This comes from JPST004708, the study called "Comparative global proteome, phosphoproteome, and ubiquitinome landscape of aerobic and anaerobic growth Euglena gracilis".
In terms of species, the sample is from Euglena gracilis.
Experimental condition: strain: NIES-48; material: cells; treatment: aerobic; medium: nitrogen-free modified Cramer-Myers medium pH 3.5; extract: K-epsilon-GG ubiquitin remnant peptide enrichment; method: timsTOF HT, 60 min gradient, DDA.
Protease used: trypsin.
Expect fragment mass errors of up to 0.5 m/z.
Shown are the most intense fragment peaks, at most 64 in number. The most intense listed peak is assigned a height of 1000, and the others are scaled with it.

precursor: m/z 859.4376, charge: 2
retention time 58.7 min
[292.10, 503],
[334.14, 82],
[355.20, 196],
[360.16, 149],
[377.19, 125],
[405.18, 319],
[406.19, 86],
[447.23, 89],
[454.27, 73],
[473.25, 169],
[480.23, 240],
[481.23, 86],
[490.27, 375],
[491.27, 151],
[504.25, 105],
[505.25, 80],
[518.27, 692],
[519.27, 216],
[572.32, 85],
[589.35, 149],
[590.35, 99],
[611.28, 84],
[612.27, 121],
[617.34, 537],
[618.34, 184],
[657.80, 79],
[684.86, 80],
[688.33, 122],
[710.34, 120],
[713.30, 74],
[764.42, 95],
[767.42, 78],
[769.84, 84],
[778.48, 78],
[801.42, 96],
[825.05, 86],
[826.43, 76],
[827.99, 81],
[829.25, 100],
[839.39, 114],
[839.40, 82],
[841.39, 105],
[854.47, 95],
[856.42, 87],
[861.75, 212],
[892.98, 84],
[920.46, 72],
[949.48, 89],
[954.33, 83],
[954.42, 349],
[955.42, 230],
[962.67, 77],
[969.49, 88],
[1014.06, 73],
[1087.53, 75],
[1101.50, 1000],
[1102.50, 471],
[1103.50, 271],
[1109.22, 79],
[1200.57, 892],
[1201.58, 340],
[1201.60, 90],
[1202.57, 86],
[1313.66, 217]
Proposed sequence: YGALLVFDEVMTGFR, 0.99
PTMs: none
Formula: C80H120N18O22S
Calculated mass: 1716.8545 Da
Bond coverage: 9 of 14
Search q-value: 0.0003
Protein match: glutamate-1-semialdehyde 2,1-aminomutase (A0A1L3A3C6)
Protein positions: 358-372
Order not fixed by the main ion series: Y1-A3, T12-R15
Peak assignments: b3 = 292.10, a4 = 377.19, b4 = 405.18, b4 isotope = 406.19, y4 = 480.23, y4 isotope = 481.23, a5 = 490.27, b5 = 518.27, b5 isotope = 519.27, a6 = 589.35, y5 = 611.28, b6 = 617.34, b6 isotope = 618.34, y11²⁺ = 657.80, y6 = 710.34, b7 = 764.42, y7 = 839.39, y8 = 954.42, y8 isotope = 955.42, y9 = 1101.50, y9 isotope = 1102.50, y10 = 1200.57, y10 isotope = 1201.58, y11 = 1313.66